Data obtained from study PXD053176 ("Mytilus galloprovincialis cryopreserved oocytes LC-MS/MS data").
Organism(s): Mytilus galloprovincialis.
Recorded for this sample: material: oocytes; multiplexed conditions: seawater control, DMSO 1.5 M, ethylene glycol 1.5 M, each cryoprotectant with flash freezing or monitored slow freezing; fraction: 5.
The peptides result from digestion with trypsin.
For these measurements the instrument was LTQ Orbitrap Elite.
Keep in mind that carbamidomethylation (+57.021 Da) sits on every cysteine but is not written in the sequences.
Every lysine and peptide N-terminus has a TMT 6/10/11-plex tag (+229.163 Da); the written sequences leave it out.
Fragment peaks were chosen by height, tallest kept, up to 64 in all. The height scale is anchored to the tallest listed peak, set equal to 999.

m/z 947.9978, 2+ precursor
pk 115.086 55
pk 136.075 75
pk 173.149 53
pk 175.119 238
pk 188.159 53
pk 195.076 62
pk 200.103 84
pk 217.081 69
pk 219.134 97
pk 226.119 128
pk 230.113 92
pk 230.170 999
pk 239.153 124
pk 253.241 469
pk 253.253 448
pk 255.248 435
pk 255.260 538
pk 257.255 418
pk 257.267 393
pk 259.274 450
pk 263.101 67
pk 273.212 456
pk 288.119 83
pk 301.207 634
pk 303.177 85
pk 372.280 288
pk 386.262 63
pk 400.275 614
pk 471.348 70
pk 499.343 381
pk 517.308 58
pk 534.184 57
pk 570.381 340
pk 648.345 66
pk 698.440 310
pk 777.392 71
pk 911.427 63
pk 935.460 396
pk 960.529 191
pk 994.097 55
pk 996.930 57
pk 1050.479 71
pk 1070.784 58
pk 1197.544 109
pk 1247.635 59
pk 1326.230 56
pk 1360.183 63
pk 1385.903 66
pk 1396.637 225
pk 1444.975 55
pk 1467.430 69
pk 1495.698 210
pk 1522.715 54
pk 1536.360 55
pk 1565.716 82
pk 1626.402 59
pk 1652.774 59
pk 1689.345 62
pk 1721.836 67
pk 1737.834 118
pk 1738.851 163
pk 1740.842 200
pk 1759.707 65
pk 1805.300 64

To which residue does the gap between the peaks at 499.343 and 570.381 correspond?
The gap comes to 71.038. The residue that fits is alanine (A), residue mass 71.037.

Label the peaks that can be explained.
175.119,y1 +R
303.177,y2 +Q
517.308,y4 +IT
648.345,y5 +M
777.392,y6 +E
935.460,y8 +AS
1050.479,y9 +D
1197.544,y10 +F
1396.637,y12 +AQ
1495.698,y13 +V
301.207,b1 +A
400.275,b2 +V
499.343,b3 +V
570.381,b4 +A
698.440,b5 +Q
960.529,b7 +FD
1247.635,b10 +ASE
273.212,a1
372.280,a2
471.348,a3
200.103,int(AQ)
217.081,int(SE)
230.113,int(TQ)
263.101,int(FD)
288.119,int(ASE)
230.170,intact tag

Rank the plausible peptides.
AVVAQFDASEMITQR
Conf.: 99%
Other candidates: n/a

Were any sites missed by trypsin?
The peptide contains none.